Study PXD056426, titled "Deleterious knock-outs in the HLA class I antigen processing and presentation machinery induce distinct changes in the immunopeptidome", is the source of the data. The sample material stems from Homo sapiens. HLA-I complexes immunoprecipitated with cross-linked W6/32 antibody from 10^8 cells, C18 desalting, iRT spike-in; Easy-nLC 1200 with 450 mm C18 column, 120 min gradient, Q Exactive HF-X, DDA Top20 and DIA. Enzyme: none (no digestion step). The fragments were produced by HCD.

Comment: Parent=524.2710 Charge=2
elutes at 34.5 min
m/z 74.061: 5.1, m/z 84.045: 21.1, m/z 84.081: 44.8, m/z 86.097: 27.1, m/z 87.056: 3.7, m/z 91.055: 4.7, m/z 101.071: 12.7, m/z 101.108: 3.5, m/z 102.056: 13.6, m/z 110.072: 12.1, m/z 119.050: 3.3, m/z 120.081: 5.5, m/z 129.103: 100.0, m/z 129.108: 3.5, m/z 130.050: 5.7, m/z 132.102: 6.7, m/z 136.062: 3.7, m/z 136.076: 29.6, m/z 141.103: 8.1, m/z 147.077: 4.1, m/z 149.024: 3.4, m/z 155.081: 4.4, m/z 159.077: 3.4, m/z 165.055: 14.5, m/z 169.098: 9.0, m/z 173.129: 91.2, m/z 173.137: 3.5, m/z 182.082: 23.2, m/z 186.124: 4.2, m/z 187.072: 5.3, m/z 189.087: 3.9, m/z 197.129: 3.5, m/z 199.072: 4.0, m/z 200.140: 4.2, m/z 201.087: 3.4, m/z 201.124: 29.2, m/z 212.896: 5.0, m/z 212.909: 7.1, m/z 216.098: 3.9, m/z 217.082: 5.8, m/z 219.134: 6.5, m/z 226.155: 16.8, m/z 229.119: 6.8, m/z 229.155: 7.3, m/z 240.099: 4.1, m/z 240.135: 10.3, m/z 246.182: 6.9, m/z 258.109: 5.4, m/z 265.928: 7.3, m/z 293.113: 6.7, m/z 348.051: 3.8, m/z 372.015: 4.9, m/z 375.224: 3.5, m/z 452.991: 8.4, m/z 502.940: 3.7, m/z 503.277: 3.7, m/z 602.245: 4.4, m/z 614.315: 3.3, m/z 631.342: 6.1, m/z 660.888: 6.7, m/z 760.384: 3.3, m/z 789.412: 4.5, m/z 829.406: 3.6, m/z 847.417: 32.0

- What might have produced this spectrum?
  {"SLSEQQEKV": "almost certain"}

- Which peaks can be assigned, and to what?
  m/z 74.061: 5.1 unassigned, m/z 84.045: 21.1 imm. E-H2O, m/z 84.081: 44.8 imm. K-NH3, m/z 86.097: 27.1 imm. L/I, m/z 87.056: 3.7 unassigned, m/z 91.055: 4.7 unassigned, m/z 101.071: 12.7 imm. Q, m/z 101.108: 3.5 imm. K, m/z 102.056: 13.6 imm. E, m/z 110.072: 12.1 unassigned, m/z 119.050: 3.3 unassigned, m/z 120.081: 5.5 unassigned, m/z 129.103: 100.0 unassigned, m/z 129.108: 3.5 unassigned, m/z 130.050: 5.7 unassigned, m/z 132.102: 6.7 unassigned, m/z 136.062: 3.7 unassigned, m/z 136.076: 29.6 unassigned, m/z 141.103: 8.1 unassigned, m/z 147.077: 4.1 unassigned, m/z 149.024: 3.4 unassigned, m/z 155.081: 4.4 unassigned, m/z 159.077: 3.4 unassigned, m/z 165.055: 14.5 unassigned, m/z 169.098: 9.0 unassigned, m/z 173.129: 91.2 a2+, m/z 173.137: 3.5 unassigned, m/z 182.082: 23.2 unassigned, m/z 186.124: 4.2 unassigned, m/z 187.072: 5.3 unassigned, m/z 189.087: 3.9 unassigned, m/z 197.129: 3.5 unassigned, m/z 199.072: 4.0 unassigned, m/z 200.140: 4.2 unassigned, m/z 201.087: 3.4 unassigned, m/z 201.124: 29.2 b2+, m/z 212.896: 5.0 unassigned, m/z 212.909: 7.1 unassigned, m/z 216.098: 3.9 unassigned, m/z 217.082: 5.8 unassigned, m/z 219.134: 6.5 unassigned, m/z 226.155: 16.8 unassigned, m/z 229.119: 6.8 unassigned, m/z 229.155: 7.3 y2-NH3+, m/z 240.099: 4.1 unassigned, m/z 240.135: 10.3 unassigned, m/z 246.182: 6.9 y2+, m/z 258.109: 5.4 unassigned, m/z 265.928: 7.3 unassigned, m/z 293.113: 6.7 unassigned, m/z 348.051: 3.8 unassigned, m/z 372.015: 4.9 unassigned, m/z 375.224: 3.5 y3+, m/z 452.991: 8.4 unassigned, m/z 502.940: 3.7 unassigned, m/z 503.277: 3.7 unassigned, m/z 602.245: 4.4 unassigned, m/z 614.315: 3.3 y5-NH3+, m/z 631.342: 6.1 y5+, m/z 660.888: 6.7 unassigned, m/z 760.384: 3.3 y6+, m/z 789.412: 4.5 unassigned, m/z 829.406: 3.6 y7-H2O+, m/z 847.417: 32.0 y7+

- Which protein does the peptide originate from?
  Protein bicaudal D homolog 2 (BICD2, Q8TD16), residues 379 to 387.

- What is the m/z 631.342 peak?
  The peak at m/z 631.342 belongs to y5+, i.e. the last 5 residues (QQEKV), charge 1+.

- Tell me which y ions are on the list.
  y2, y3, y5, y6 and y7.